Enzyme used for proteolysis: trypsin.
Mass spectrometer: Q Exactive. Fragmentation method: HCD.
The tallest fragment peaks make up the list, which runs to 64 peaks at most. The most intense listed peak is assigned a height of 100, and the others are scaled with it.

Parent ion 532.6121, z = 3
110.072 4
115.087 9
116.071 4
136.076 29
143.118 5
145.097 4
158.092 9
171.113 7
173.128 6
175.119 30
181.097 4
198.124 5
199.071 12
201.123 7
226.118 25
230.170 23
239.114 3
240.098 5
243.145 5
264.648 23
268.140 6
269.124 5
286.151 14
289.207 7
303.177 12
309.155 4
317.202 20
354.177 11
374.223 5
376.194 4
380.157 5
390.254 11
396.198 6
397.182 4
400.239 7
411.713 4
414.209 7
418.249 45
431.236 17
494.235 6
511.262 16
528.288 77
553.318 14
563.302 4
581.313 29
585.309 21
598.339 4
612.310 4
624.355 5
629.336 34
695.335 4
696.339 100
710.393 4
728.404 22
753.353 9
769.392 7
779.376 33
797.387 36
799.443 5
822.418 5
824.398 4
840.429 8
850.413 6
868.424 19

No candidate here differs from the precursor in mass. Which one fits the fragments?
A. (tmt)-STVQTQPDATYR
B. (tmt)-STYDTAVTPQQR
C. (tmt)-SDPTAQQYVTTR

B
Matched b and y ions stand at 4 for A, 14 for B and 2 for C.

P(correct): 0.99
Annotated peaks:
mz,ion
136.08,imm. Y
143.12,internal-AV-CO
158.09,y(1)-NH3
171.11,internal-AV
173.13,internal-VT-CO
175.12,y(1)
198.12,internal-PQ-CO
201.12,internal-VT
226.12,internal-PQ
230.17,whole tag
264.65,y(4)++
286.15,y(2)-NH3
289.21,a(1)
303.18,y(2)
317.20,b(1)
354.18,internal-PQQ
390.25,a(2)
400.24,b(2)-H2O
414.21,y(3)-NH3
418.25,b(2)
431.24,y(3)
511.26,y(4)-NH3
528.29,y(4)
553.32,a(3)
563.30,b(3)-H2O
581.31,b(3)
612.31,y(5)-NH3
629.34,y(5)
696.34,b(4)
710.39,y(6)-H2O
728.40,y(6)
769.39,a(5)
779.38,b(5)-H2O
797.39,b(5)
799.44,y(7)
840.43,a(6)
850.41,b(6)-H2O
868.42,b(6)